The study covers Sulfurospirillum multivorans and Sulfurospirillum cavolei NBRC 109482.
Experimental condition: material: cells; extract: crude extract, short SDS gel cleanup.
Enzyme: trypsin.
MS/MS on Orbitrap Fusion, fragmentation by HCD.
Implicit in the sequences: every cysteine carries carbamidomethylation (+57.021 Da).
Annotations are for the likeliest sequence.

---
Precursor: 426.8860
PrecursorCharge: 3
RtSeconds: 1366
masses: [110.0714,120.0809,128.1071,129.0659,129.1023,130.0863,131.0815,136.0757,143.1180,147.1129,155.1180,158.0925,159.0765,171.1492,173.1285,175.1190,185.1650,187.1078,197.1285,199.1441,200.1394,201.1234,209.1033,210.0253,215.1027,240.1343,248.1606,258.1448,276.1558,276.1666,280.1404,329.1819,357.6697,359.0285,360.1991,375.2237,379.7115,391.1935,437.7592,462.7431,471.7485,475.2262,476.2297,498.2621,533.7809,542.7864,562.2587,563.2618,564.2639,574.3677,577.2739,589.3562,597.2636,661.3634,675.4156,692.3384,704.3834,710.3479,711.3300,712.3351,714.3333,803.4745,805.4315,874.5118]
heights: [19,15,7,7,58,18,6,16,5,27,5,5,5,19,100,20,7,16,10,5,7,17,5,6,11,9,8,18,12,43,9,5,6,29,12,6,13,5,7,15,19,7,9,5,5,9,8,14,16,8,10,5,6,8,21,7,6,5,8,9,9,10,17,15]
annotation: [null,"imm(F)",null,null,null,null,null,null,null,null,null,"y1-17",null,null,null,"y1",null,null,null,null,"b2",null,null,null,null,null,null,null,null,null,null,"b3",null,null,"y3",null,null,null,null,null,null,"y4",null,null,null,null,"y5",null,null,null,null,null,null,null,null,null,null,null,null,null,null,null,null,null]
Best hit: AKEIQFSDNAR
Assignment confidence: high
PTMs: none | Calculated mass: 1277.6364 Da | Precursor error: -0.2 ppm | Explained intensity: 9% | Backbone bonds with an ion: 6 of 10 | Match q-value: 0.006 | Protein match: Chaperonin GroEL (groL, A0AA86AMM9) | Order taken from the database: A1-K2, I4-F6, N9-A10